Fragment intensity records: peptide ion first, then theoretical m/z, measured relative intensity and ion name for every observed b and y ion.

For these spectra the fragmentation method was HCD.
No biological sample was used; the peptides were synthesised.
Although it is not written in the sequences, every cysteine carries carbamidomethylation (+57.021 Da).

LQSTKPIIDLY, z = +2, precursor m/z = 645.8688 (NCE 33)
182.08; 75 y1
242.15; 93 b2
295.17; 35 y2
329.18; 12 b3
384.73; 3 b7^2+
410.19; 3 y3
430.23; 6 b4
498.79; 21 b9^2+
523.28; 4 y4
558.32; 14 b5
655.38; 5 b6
733.41; 28 y6
768.46; 22 b7
861.51; 6 y7
881.55; 18 b8
962.56; 8 y8
996.57; 100 b9
1049.59; 49 y9
1109.66; 12 b10

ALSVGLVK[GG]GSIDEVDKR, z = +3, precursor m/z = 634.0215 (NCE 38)
175.12; 23 y1
185.13; 33 b2
272.16; 15 b3
303.21; 84 y2
418.24; 10 y3
509.76; 4 y9^2+
517.31; 8 y4
630.83; 25 y10^2+
646.35; 25 y5
680.36; 14 y11^2+
736.91; 4 y12^2+
761.38; 29 y6
765.42; 10 y13^2+
814.95; 3 y14^2+
858.47; 3 y15^2+
874.46; 11 y7
961.49; 20 y8
1018.52; 100 y9
1260.65; 32 y10
1359.72; 9 y11
1529.83; 3 y13

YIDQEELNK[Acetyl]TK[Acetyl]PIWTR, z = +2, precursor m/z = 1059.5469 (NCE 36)
175.12; 19 y1
276.17; 15 y2
277.15; 16 b2
392.18; 10 b3
462.25; 27 y3
520.24; 3 b4
575.33; 2 y4
649.28; 5 b5
672.38; 100 y5
778.33; 5 b6
842.49; 28 y6
943.54; 40 y7
1113.64; 25 y8
1175.56; 1 b9
1227.68; 42 y9
1340.77; 26 y10
1469.81; 21 y11
1598.85; 10 y12
1841.94; 2 y14

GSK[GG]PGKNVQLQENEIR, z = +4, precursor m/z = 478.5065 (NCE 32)
145.06; 5 b2
175.12; 38 y1
271.14; 3 b5^2+
288.20; 63 y2
337.52; 4 b9^3+
387.20; 64 b3
392.21; 6 b7^2+
417.25; 34 y3
441.74; 24 b8^2+
505.77; 39 b9^2+
515.27; 5 y8^2+
531.29; 79 y4
562.31; 18 b10^2+
626.34; 3 b11^2+
660.33; 100 y5
669.37; 8 b6
690.87; 5 b12^2+
783.41; 8 b7
788.39; 27 y6
882.48; 9 b8
901.47; 9 y7
1010.54; 5 b9

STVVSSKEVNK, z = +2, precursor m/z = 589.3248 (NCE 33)
147.11; 31 y1
189.09; 43 b2
261.16; 23 y2
288.16; 20 b3
360.22; 15 y3
387.22; 5 b4
445.75; 22 y8^2+
489.27; 21 y4
495.28; 7 y9^2+
617.36; 9 y5
704.39; 21 y6
791.43; 100 y7
818.43; 7 b8
890.49; 75 y8
989.56; 27 y9
1031.54; 6 b10

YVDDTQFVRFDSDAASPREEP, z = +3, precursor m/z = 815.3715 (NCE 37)
116.07; 12 y1
263.14; 35 b2
378.17; 9 b3
627.31; 28 y5
714.34; 20 y6
738.84; 21 y13^2+
785.38; 19 y7
788.37; 26 y14^2+
856.42; 73 y8
861.91; 27 y15^2+
925.94; 17 y16^2+
976.46; 69 y17^2+
1033.97; 44 y18^2+
1058.47; 34 y10
1091.49; 100 y19^2+
1141.02; 18 y20^2+
1173.50; 7 y11
1320.57; 16 y12

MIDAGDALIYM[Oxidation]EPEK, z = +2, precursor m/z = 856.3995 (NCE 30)
147.11; 20 y1
245.13; 48 b2
360.16; 62 b3
373.21; 56 y3
502.25; 26 y4
649.29; 28 y5
674.28; 16 b7
787.37; 16 b8
812.35; 100 y6
925.43; 80 y7
1038.52; 53 y8
1109.55; 29 y9
1224.58; 17 y10
1281.60; 36 y11
1467.67; 43 y13

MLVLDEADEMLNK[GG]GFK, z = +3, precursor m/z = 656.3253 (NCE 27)
147.11; 8 y1
245.13; 79 b2
294.18; 5 y2
344.20; 24 b3
351.20; 17 y3
354.20; 1 y5^2+
410.74; 3 y6^2+
457.28; 2 b4
476.26; 3 y7^2+
540.78; 2 y8^2+
572.31; 2 b5
593.34; 11 y4
598.29; 4 y9^2+
633.81; 7 y10^2+
698.33; 11 y11^2+
701.35; 3 b6
707.38; 36 y5
755.85; 41 y12^2+
812.39; 73 y13^2+
820.47; 30 y6
861.92; 100 y14^2+
887.42; 5 b8
918.46; 25 y15^2+
951.51; 21 y7
1016.46; 11 b9
1080.55; 12 y8
1147.50; 3 b10
1195.58; 20 y9
1266.61; 10 y10
1395.66; 5 y11
1510.68; 6 y12
1623.77; 1 y13

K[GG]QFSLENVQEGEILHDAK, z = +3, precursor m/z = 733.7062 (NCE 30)
147.11; 25 y1
218.15; 27 y2
333.18; 18 y3
371.20; 27 b2
470.24; 68 y4
481.24; 13 b7^2+
518.27; 25 b3
583.32; 45 y5
594.80; 7 b9^2+
605.30; 14 b4
619.82; 11 y11^2+
696.40; 29 y6
718.39; 39 b5
825.45; 9 y7
841.42; 9 y15^2+
847.43; 42 b6
882.47; 100 y8
914.96; 25 y16^2+
961.47; 79 b7
991.48; 10 b16^2+
1011.51; 91 y9
1060.54; 31 b8
1139.57; 46 y10

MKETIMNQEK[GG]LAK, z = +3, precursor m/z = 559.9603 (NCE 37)
147.11; 88 y1
218.15; 87 y2
260.14; 48 b2
331.23; 71 y3
389.19; 50 b3
424.70; 4 b7^2+
490.23; 45 b4
573.37; 100 y4
603.32; 72 b5
674.32; 3 b10^2+
702.41; 73 y5
734.36; 24 b6
773.92; 5 y12^2+
830.47; 41 y6
848.40; 7 b7
944.52; 46 y7
976.46; 3 b8
1075.56; 24 y8
1105.50; 4 b9
1289.69; 4 y10

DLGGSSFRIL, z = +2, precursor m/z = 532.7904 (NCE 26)
132.10; 3 y1
229.12; 28 b2
245.19; 3 y2
286.14; 7 b3
343.16; 4 b4
361.71; 1 y6^2+
401.29; 3 y3
410.70; 2 b8^2+
418.73; 1 y8^2+
430.19; 2 b5
475.28; 2 y9^2+
548.36; 6 y4
635.39; 15 y5
722.42; 12 y6
779.44; 18 y7
820.39; 4 b8
836.46; 100 y8
933.48; 2 b9

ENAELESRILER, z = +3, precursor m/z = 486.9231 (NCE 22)
175.12; 1 y1
244.09; 4 b2
304.16; 2 y2
315.13; 1 b3
343.72; 2 y5^2+
387.24; 27 y6^2+
417.25; 4 y3
451.76; 56 y7^2+
508.30; 100 y8^2+
530.33; 3 y4
572.82; 46 y9^2+
608.34; 52 y10^2+
665.36; 5 y11^2+